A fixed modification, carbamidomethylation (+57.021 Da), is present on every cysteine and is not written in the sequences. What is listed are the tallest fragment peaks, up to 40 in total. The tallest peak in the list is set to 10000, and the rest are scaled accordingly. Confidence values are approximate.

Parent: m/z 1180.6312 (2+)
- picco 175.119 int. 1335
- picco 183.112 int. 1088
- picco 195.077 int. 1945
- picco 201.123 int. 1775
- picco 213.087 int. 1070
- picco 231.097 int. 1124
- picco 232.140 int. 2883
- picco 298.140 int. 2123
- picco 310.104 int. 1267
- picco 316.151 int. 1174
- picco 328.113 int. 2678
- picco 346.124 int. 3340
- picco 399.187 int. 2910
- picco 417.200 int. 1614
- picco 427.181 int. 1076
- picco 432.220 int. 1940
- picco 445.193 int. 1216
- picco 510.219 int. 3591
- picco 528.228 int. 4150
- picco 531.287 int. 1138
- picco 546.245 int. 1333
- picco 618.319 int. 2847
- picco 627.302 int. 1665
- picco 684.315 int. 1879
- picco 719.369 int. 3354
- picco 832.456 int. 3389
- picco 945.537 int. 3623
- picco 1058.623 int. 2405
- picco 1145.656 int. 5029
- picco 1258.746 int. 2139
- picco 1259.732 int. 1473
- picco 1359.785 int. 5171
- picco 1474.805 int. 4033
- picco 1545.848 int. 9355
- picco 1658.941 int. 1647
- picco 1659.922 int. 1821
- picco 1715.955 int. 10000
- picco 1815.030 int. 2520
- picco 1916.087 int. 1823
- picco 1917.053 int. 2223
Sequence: ETDVTVGIADTLSLLLTSVAEGR (99%)
Molecular formula: C101H174N26O38; Precursor mass error: -0.2 ppm; Matched intensity: 86%; Observed mass: 2359.248 Da; Order not fixed by the main ion series: E1-T2, A20-E21
Peak annotations: y17 1715.955, y15 1545.848, y13 1359.785, y11 1145.656, b5-H2O 528.228, y14 1474.805, y9 945.537, y8 832.456, y7 719.369, b3 346.124, y2 232.140, y6 618.319, b3-H2O 328.113, y18 1815.030, y10 1058.623, y12 1258.746, internal TDV-H2O 298.140, y4 432.220, b7-H2O 684.315, y19 1916.087, internal VT 201.123, b6-H2O 627.302, y16 1658.941, a4 417.200, y1 175.119, b5 546.245, b4 445.193, internal TDV 316.151, y5 531.287, b2 231.097, internal VT-H2O 183.112, b4-H2O 427.181, b2-H2O 213.087

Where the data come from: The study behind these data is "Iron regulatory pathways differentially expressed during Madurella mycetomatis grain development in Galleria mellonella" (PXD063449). This one is from Madurella mycetomatis. Digest: trypsin. MS/MS on Q Exactive, fragmentation by HCD.